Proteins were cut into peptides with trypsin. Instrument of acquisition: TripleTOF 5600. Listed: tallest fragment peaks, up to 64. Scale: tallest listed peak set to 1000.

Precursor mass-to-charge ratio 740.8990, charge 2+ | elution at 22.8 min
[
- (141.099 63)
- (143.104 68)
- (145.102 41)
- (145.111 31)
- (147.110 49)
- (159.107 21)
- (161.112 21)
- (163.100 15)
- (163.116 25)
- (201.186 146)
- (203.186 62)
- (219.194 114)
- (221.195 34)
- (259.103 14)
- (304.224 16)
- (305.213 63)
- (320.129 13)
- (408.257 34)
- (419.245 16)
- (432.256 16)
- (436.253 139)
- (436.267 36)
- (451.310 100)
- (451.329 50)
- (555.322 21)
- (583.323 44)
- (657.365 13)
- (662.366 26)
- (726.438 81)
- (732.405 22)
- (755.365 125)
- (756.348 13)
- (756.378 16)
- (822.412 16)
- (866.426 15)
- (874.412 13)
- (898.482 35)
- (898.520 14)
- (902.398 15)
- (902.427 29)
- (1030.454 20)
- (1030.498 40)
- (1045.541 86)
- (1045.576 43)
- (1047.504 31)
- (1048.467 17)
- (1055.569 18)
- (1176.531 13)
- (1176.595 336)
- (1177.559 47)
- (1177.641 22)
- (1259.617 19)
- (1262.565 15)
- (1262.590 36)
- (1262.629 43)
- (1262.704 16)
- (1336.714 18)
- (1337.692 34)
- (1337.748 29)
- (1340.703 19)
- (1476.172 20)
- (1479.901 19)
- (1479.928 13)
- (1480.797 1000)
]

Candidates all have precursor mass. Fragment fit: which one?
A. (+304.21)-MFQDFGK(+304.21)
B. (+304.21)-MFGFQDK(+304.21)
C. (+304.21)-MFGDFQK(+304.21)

(+304.21)-MFGDFQK(+304.21) (C). Matched b and y ion counts: 6 for A, 6 for B and 9 for C.

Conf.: secure
Marked peaks: intact tag 305.213 | a1 408.257 | b1 436.253 | y1 451.310 | a2 555.322 | b2 583.323 | y3 726.438 | parent-NH3++ 732.405 | b4 755.365 | y5 898.482 | b5 902.427 | b6 1030.498 | y6 1045.576 | parent 1480.797